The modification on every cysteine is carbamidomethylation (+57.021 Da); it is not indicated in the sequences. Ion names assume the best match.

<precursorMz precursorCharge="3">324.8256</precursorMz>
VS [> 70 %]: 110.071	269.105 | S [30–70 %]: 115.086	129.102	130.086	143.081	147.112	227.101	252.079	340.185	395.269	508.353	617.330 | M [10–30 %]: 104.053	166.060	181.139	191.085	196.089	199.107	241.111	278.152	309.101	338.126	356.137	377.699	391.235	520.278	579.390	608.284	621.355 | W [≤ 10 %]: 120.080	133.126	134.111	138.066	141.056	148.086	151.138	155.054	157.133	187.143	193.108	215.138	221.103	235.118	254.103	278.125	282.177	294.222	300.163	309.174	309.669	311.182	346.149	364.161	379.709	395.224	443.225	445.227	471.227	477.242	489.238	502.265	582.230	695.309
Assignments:
mz,ion
110.071,imm. H
617.330,y5
340.185,internal PEL
227.101,b4(2+)
129.102,y1-18
147.112,y1
130.086,y1-17
104.053,imm. M
278.152,y2
377.699,y6(2+)
391.235,y3
338.126,b3-18
191.085,a2
520.278,y4
356.137,b3
471.227,internal PELM
309.174,y5(2+)
582.230,b5
695.309,b6
346.149,internal HPE-18
364.161,internal HPE
502.265,y4-18
477.242,internal HPEL
300.163,y5-18(2+)
Putative peptide: SMHPELMK, probability 99%
Modified residues: none | Elemental formula: C41H69N11O12S2 | Calculated mass: 971.4569 Da | Mass error: -1.9 ppm | Matched intensity: 48% | Cleavages seen: 6 of 7 | Source protein: Dedicator of cytokinesis protein 11 (DOCK11, Q5JSL3) | Position in protein: 310-317 | Organism: Homo sapiens | Residues whose order the peaks leave open: S1-M2

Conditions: Origin (species): Homo sapiens. Sample details: extract: whole proteome; method: triplex SILAC (light/medium/heavy), basic reversed-phase fractionation, Q Exactive; silac mix: light lenalidomide 1 uM, medium lenalidomide 10 uM, heavy DMSO; fraction: 18. Peptides were produced with trypsin as the protease. The fragmentation method was HCD.